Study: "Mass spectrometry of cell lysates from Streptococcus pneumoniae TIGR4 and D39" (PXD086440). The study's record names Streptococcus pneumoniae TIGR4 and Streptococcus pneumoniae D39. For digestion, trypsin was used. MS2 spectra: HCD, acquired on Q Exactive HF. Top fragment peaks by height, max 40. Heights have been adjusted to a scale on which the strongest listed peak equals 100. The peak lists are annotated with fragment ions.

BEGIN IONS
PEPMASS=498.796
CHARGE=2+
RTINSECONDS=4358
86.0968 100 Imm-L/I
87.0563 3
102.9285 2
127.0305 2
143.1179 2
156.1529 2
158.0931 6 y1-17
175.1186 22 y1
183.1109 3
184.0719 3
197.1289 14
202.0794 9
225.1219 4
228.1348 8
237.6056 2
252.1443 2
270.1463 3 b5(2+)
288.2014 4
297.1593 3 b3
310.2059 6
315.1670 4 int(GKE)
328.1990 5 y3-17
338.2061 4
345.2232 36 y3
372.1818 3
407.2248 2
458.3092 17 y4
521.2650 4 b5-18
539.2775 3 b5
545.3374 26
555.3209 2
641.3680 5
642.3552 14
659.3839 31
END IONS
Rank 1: [-17.0265]-QGKELLVAR
Estimated confidence: 95%
Formula: C44H77N13O13
Cleavages seen: 4 of 8
Source protein: Hyptothetic protein (SAMEA2796746_01689, A0A4J1TIP9)
Protein positions: 26-34
Measured neutral mass: 995.577 Da
Order not fixed by the main ion series: Q1-K3, E4-L5, V7-A8